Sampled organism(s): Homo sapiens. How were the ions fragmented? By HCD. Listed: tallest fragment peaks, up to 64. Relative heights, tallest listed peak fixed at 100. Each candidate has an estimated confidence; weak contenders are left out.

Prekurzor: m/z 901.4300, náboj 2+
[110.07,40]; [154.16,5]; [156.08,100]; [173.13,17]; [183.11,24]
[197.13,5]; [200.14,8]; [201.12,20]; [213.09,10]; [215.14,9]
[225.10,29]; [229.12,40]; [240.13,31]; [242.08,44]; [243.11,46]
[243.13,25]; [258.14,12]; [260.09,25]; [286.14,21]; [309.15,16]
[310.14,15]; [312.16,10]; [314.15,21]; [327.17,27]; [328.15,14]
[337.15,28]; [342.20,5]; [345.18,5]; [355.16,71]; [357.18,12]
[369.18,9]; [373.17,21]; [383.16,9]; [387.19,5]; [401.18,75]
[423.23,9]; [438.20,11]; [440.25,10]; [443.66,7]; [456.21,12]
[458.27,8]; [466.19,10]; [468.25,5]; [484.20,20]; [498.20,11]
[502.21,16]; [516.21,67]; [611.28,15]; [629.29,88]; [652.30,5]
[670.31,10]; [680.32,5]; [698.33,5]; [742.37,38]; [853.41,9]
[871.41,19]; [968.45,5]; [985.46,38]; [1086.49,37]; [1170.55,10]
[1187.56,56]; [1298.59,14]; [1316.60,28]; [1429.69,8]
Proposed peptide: LDGSLETTNEILDSASH - near certain
Modifications: none
Chemical formula: C74H120N20O32
Calculated mass: 1800.8378 Da
Precursor mass error: +4.3 ppm
Share of listed intensity explained: 71%
Cleavages seen: 14 of 16
Protein: WD repeat domain phosphoinositide-interacting protein 2 (WIPI2, Q9Y4P8)
Position in protein: 375-391
Protein's organism: Homo sapiens
Observed mass: 1800.845 Da
Order not shown by the fragments: L1-D2
Matched peaks: {"y1": 156.08, "y6": 629.29, "y4": 401.18, "b4-H2O": 355.16, "y5": 516.21, "y11": 1187.56, "y2": 243.11, "DGS-H2O internal": 242.08, "immonium H": 110.07, "b2": 229.12, "y9": 985.46, "y7": 742.37, "y2-H2O": 225.10, "y12": 1316.60, "LE internal": 243.13, "DGS internal": 260.09, "b4": 373.17, "b3": 286.14, "y3": 314.15, "a2": 201.12, "y8": 871.41, "y6-H2O": 611.28, "y12-H2O": 1298.59, "NEI internal": 357.18, "a3": 258.14, "y5-H2O": 498.20, "LE-CO internal": 215.14, "y13": 1429.69, "b7-H2O": 698.33, "a4": 345.18, "ILD internal": 342.20, "GSLE internal": 387.19, "b5-H2O": 468.25}